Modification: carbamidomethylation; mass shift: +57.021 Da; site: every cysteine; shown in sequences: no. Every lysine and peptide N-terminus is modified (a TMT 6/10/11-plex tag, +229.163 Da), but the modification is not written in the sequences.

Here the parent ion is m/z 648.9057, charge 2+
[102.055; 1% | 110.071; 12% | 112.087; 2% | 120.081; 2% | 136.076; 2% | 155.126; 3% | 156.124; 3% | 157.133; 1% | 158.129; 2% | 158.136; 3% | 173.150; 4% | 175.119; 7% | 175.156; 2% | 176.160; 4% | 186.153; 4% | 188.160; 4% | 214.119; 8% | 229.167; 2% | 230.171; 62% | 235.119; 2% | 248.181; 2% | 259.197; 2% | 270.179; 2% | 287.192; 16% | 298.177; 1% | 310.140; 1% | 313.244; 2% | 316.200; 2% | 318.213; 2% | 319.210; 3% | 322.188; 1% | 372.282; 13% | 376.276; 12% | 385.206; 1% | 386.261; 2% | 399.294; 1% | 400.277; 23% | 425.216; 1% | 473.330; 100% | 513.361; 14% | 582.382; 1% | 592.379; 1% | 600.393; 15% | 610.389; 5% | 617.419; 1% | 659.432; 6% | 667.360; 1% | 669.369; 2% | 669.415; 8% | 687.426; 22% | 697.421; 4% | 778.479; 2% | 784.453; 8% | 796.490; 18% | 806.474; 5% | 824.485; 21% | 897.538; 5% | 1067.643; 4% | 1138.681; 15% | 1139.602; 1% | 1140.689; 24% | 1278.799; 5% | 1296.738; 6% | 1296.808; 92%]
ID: GILSSHPK
Chance of being right: 0.99
Also possible: n/a
Theoretical neutral mass: 1295.7967 Da; Precursor error: +0.1 ppm; Backbone bonds with an ion: 7 of 7; Protein match: OCIA domain-containing protein 1 (OCIAD1, Q9NX40); Location: 65-72; Taxon: Homo sapiens
Peak annotations:
376.276	y1
473.330	y2
610.389	y3
697.421	y4
784.453	y5
897.538	y6
287.192	b1
400.277	b2
513.361	b3
600.393	b4
687.426	b5
824.485	b6
592.379	y3-H2O
582.382	b4-H2O
669.415	b5-H2O
806.474	b6-H2O
259.197	a1
372.282	a2
659.432	a5
796.490	a6
1296.808	parent
235.119	int HP
425.216	int LSSH
110.071	imm. H
230.171	whole tag

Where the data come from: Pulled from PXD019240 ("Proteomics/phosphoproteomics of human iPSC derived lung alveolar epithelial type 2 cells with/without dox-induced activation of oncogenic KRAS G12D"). The sample was sourced from Homo sapiens. Sample conditions: strain: iPSC line with NKX2-1 GFP and SFTPC tdTomato reporters; material: iPSC-derived alveolar epithelial type 2 cells; genotype: doxycycline-inducible KRAS G12D in AAVS1; extract: whole proteome; tmt mix: doxycycline vs vehicle. Peptides were produced with trypsin as the protease. The mass spectrometer was Q Exactive HF-X. Fragment m/z values are singly charged equivalents where a charge could be assigned, and as recorded otherwise.